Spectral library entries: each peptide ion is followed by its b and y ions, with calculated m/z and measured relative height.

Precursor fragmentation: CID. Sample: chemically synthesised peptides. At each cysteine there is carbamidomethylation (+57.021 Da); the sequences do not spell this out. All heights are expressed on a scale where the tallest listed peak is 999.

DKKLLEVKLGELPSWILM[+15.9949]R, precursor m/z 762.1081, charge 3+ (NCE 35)
	243.158 | 11 = b4++
	244.129 | 23 = b2+
	322.154 | 19 = y2+
	364.221 | 3 = b6++
	372.224 | 35 = b3+
	411.221 | 5 = y6++
	435.238 | 51 = y3+
	459.747 | 154 = y7++
	477.803 | 26 = b8++
	485.308 | 88 = b4+
	516.289 | 49 = y8++
	534.345 | 78 = b9++
	548.323 | 75 = y4+
	562.856 | 42 = b10++
	598.392 | 87 = b5+
	609.321 | 16 = y10++
	627.377 | 137 = b11++
	665.863 | 31 = y11++
	683.919 | 528 = b12++
	727.435 | 150 = b6+
	729.911 | 158 = y12++
	732.445 | 46 = b13++
	734.402 | 177 = y5+
	775.961 | 27 = b14++
	779.445 | 153 = y13++
	821.434 | 99 = y6+
	826.503 | 169 = b7+
	843.966 | 86 = y14++
	869.001 | 125 = b15++
	900.508 | 349 = y15++
	918.487 | 999 = y7+
	925.543 | 134 = b16++
	954.598 | 59 = b8+
	957.050 | 438 = y16++
	982.085 | 50 = b17++
	1021.098 | 465 = y17++
	1031.571 | 102 = y8+
	1055.603 | 57 = b18++
	1067.682 | 19 = b9+
	1124.704 | 27 = b10+
	1160.613 | 35 = y9+
	1217.635 | 126 = y10+
	1253.746 | 30 = b11+
	1330.719 | 52 = y11+
	1366.830 | 92 = b12+
	1458.814 | 6 = y12+
	1550.915 | 1 = b14+
	1557.882 | 2 = y13+

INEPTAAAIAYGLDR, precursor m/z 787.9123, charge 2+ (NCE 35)
	228.134 | 28 = b2+
	290.146 | 29 = y2+
	357.177 | 175 = b3+
	403.230 | 36 = y3+
	404.222 | 4 = y7++
	439.740 | 1 = y8++
	454.230 | 16 = b4+
	460.251 | 337 = y4+
	475.259 | 1 = y9++
	555.277 | 16 = b5+
	561.301 | 5 = y11++
	609.828 | 334 = y12++
	623.315 | 438 = y5+
	626.314 | 119 = b6+
	674.349 | 186 = y13++
	694.352 | 750 = y6+
	697.352 | 189 = b7+
	731.370 | 48 = y14++
	768.389 | 167 = b8+
	807.436 | 407 = y7+
	878.473 | 530 = y8+
	881.473 | 241 = b9+
	949.510 | 432 = y9+
	952.510 | 170 = b10+
	1020.547 | 127 = y10+
	1115.573 | 156 = b11+
	1121.595 | 61 = y11+
	1172.595 | 32 = b12+
	1218.648 | 999 = y12+
	1285.679 | 35 = b13+
	1347.690 | 123 = y13+
	1400.706 | 23 = b14+
	1461.733 | 5 = y14+

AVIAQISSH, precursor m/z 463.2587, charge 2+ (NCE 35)
	156.077 | 55 = y1+
	171.113 | 292 = b2+
	222.116 | 1 = y4++
	243.109 | 97 = y2+
	284.197 | 250 = b3+
	286.145 | 19 = y5++
	321.664 | 5 = y6++
	330.141 | 313 = y3+
	355.234 | 188 = b4+
	378.206 | 999 = y7++
	427.740 | 40 = y8++
	443.225 | 287 = y4+
	483.293 | 117 = b5+
	571.283 | 313 = y5+
	596.377 | 232 = b6+
	642.321 | 660 = y6+
	683.409 | 88 = b7+
	755.405 | 896 = y7+
	770.441 | 20 = b8+
	854.473 | 3 = y8+

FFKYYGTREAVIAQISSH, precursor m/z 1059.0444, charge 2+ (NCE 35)
	295.144 | 6 = b2+
	330.141 | 147 = y3+
	423.239 | 28 = b3+
	443.225 | 200 = y4+
	463.259 | 5 = y9++
	527.780 | 11 = y10++
	571.283 | 135 = y5+
	586.302 | 151 = b4+
	632.311 | 20 = b10++
	642.321 | 670 = y6+
	681.846 | 85 = b11++
	738.388 | 163 = b12++
	749.366 | 112 = b5+
	755.405 | 500 = y7+
	766.397 | 24 = y14++
	773.906 | 78 = b13++
	806.387 | 33 = b6+
	837.936 | 524 = b14++
	847.928 | 192 = y15++
	854.473 | 183 = y8+
	894.478 | 470 = b15++
	907.435 | 60 = b7+
	911.976 | 339 = y16++
	925.510 | 247 = y9+
	937.994 | 234 = b16++
	981.510 | 470 = b17++
	985.510 | 94 = y17++
	1063.536 | 25 = b8+
	1192.579 | 177 = b9+
	1210.654 | 49 = y11+
	1263.616 | 295 = b10+
	1311.702 | 60 = y12+
	1362.684 | 680 = b11+
	1368.723 | 229 = y13+
	1475.768 | 999 = b12+
	1531.786 | 207 = y14+
	1546.805 | 431 = b13+
	1674.864 | 304 = b14+
	1694.850 | 106 = y15+
	1787.948 | 446 = b15+
	1822.945 | 10 = y16+
	1874.980 | 114 = b16+
	1962.012 | 122 = b17+

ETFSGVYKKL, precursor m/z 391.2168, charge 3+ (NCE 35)
	132.102 | 6 = y1+
	231.098 | 5 = b2+
	260.197 | 9 = y2+
	276.181 | 34 = y4++
	325.715 | 61 = y5++
	354.226 | 501 = y6++
	378.166 | 2 = b3+
	397.742 | 945 = y7++
	456.727 | 1 = b8++
	465.198 | 1 = b4+
	471.276 | 999 = y8++
	520.774 | 13 = b9++
	521.800 | 12 = y9++
	522.219 | 12 = b5+
	551.355 | 10 = y4+
	621.288 | 1 = b6+
	650.424 | 4 = y5+
	707.445 | 1 = y6+
	784.351 | 1 = b7+
	794.477 | 1 = y7+
	941.545 | 1 = y8+

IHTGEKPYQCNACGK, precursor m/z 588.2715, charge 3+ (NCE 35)
	204.134 | 7 = y2+
	205.113 | 5 = b4++
	218.105 | 1 = y4++
	251.150 | 253 = b2+
	275.126 | 1 = y5++
	352.198 | 29 = b3+
	355.141 | 1 = y6++
	364.165 | 11 = y3+
	382.208 | 1 = b7++
	409.219 | 2 = b4+
	419.171 | 5 = y7++
	435.202 | 7 = y4+
	463.740 | 2 = b8++
	527.769 | 3 = b9++
	538.262 | 8 = b5+
	549.229 | 53 = y9++
	549.245 | 53 = y5+
	613.276 | 34 = y10++
	664.806 | 1 = b11++
	666.357 | 4 = b6+
	677.798 | 11 = y11++
	700.325 | 7 = b12++
	706.308 | 331 = y12++
	709.276 | 38 = y6+
	756.832 | 999 = y13++
	763.410 | 4 = b7+
	808.851 | 31 = b14++
	825.362 | 6 = y14++
	837.334 | 16 = y7+
	926.473 | 1 = b8+
	1000.398 | 6 = y8+
	1054.532 | 1 = b9+
	1097.450 | 44 = y9+
	1225.545 | 2 = y10+
	1328.605 | 1 = b11+
	1354.588 | 1 = y11+
	1411.609 | 1 = y12+

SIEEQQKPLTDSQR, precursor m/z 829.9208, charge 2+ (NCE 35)
	303.178 | 5 = y2+
	330.166 | 18 = b3+
	390.210 | 172 = y3+
	408.714 | 1 = y7++
	422.214 | 8 = b7++
	459.209 | 33 = b4+
	472.762 | 5 = y8++
	505.237 | 44 = y4+
	527.282 | 2 = b9++
	536.791 | 2 = y9++
	577.806 | 2 = b10++
	587.267 | 40 = b5+
	600.820 | 12 = y10++
	606.284 | 65 = y5+
	635.320 | 4 = b11++
	665.341 | 98 = y11++
	678.836 | 1 = b12++
	715.326 | 72 = b6+
	719.368 | 26 = y6+
	729.863 | 116 = y12++
	786.405 | 6 = y13++
	816.421 | 999 = y7+
	843.421 | 15 = b7+
	940.473 | 14 = b8+
	944.516 | 238 = y8+
	1053.557 | 24 = b9+
	1072.575 | 100 = y9+
	1154.605 | 14 = b10+
	1200.633 | 35 = y10+
	1269.632 | 129 = b11+
	1329.676 | 16 = y11+
	1356.664 | 5 = b12+
	1458.718 | 12 = y12+
	1484.723 | 9 = b13+

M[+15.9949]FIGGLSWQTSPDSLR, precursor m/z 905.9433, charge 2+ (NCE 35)
	288.203 | 20 = y2+
	295.111 | 76 = b2+
	375.235 | 229 = y3+
	408.195 | 254 = b3+
	452.230 | 3 = y8++
	465.217 | 36 = b4+
	490.262 | 27 = y4+
	522.238 | 61 = b5+
	545.270 | 15 = y9++
	587.315 | 999 = y5+
	635.322 | 193 = b6+
	645.328 | 20 = y11++
	673.839 | 29 = y12++
	674.347 | 763 = y6+
	702.349 | 45 = y13++
	722.354 | 122 = b7+
	758.891 | 187 = y14++
	775.394 | 723 = y7+
	832.426 | 33 = y15++
	903.453 | 2 = y8+
	908.433 | 7 = b8+
	1036.492 | 227 = b9+
	1089.532 | 479 = y9+
	1137.540 | 232 = b10+
	1176.564 | 862 = y10+
	1224.572 | 288 = b11+
	1289.648 | 114 = y11+
	1321.625 | 15 = b12+
	1346.670 | 186 = y12+
	1403.691 | 764 = y13+
	1436.651 | 75 = b13+
	1516.775 | 99 = y14+
	1523.683 | 19 = b14+
	1636.768 | 67 = b15+
	1663.844 | 9 = y15+

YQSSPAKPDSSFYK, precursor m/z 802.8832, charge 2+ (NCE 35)
	292.129 | 199 = b2+
	310.176 | 113 = y2+
	379.161 | 40 = b3+
	422.198 | 3 = y7++
	430.219 | 45 = b8++
	457.245 | 61 = y3+
	466.193 | 31 = b4+
	486.245 | 11 = y8++
	521.764 | 8 = y9++
	544.277 | 39 = y4+
	563.246 | 12 = b5+
	570.290 | 124 = y10++
	574.765 | 4 = b11++
	613.806 | 108 = y11++
	631.309 | 608 = y5+
	634.283 | 75 = b6+
	648.299 | 76 = b12++
	657.322 | 339 = y12++
	721.352 | 111 = y13++
	729.830 | 20 = b13++
	746.336 | 27 = y6+
	762.378 | 147 = b7+
	843.388 | 968 = y7+
	859.431 | 5 = b8+
	971.483 | 176 = y8+
	974.458 | 462 = b9+
	1042.520 | 68 = y9+
	1061.490 | 22 = b10+
	1139.573 | 999 = y10+
	1148.522 | 45 = b11+
	1226.605 | 175 = y11+
	1295.590 | 261 = b12+
	1313.637 | 540 = y12+
	1441.696 | 13 = y13+
	1458.654 | 155 = b13+